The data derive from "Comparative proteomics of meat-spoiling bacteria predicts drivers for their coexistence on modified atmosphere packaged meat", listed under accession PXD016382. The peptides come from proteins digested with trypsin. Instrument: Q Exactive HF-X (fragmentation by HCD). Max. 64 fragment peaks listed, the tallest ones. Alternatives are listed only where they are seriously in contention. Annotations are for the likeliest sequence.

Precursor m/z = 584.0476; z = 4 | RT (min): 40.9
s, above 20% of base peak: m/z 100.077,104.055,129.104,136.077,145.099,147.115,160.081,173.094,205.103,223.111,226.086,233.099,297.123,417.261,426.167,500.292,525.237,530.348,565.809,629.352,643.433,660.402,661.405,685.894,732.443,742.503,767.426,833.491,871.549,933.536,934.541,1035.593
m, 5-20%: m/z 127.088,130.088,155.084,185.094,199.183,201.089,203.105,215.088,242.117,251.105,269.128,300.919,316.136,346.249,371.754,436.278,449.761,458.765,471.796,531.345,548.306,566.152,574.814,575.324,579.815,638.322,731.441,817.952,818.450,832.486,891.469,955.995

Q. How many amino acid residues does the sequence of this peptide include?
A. 20 residues.

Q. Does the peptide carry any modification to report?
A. Yes. Modification entry: oxidation on M6.

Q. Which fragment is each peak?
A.
  104.06 imm M
  129.10 y(1)-H2O
  130.09 y(1)-NH3
  136.08 imm Y
  145.10 a(2)
  147.12 y(1)
  155.08 b(2)-H2O
  173.09 b(2)
  242.12 b(3)-H2O
  346.25 y(3)
  548.31 y(5)
  579.82 y(10)^2
  629.35 y(11)^2
  685.89 y(12)^2
  767.43 y(13)^2
  817.95 y(14)^2
  818.45 y(14)^2 M+1
  891.47 y(15)^2
  956.00 y(16)^2

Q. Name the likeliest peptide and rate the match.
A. ATSYEM(+15.99)TYIVRPDLESDAKK
Chance of being right: 99%

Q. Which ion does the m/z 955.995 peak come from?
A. The ion at m/z 955.995 is y(16)^2, corresponding to the last 16 residues (EMTYIVRPDLESDAKK), charge 2+.

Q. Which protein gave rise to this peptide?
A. Small ribosomal subunit protein bS6 (rpsF, A0AB35G1K2, Leuconostoc gelidum), residues 2 to 21 (other genes whose proteins hold it: 1).